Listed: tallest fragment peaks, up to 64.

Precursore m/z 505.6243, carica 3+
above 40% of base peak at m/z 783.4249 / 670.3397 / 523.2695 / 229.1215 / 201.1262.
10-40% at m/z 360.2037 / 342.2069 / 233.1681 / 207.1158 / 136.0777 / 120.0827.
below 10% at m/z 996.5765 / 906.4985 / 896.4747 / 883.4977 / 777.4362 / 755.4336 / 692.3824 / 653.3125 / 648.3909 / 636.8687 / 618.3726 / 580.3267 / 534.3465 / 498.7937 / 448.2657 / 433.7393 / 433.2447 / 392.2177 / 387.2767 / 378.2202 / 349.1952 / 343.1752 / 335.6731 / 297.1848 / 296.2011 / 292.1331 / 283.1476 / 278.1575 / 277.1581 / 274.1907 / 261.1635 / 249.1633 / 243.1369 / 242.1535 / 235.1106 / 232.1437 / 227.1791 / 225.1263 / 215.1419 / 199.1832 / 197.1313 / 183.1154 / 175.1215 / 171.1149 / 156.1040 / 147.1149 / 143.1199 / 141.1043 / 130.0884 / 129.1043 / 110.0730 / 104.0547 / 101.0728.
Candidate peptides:
1. ELIYLQHGIVAMK 90%
Monoisotopic mass: 1513.8327 Da
Protein match: Uncharacterized protein (CNY62_02905, A0A291BW23)
Species: Brochothrix thermosphacta
Order not fixed by the main ion series: E1-L2, G8-I9
Identified fragments: 147.1149: y1, 278.1575: y2, 349.1952: y3, 448.2657: y4, 618.3726: y6, 755.4336: y7, 378.2202: y7++, 883.4977: y8, 996.5765: y9, 498.7937: y9++, 580.3267: y10++, 636.8687: y11++, 243.1369: b2, 129.1043: y1-H2O, 130.0884: y1-NH3, 433.7393: y8-NH3++, 225.1263: b2-H2O, 215.1419: a2, 101.0728: imm. Q, 104.0547: imm. M, 110.0730: imm. H, 136.0777: imm. Y

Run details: The sample: material: bacterial cells; medium: meat simulation medium; time: exponential growth phase. Digestion protease: trypsin. Precursors were fragmented using HCD; instrument: Q Exactive HF-X.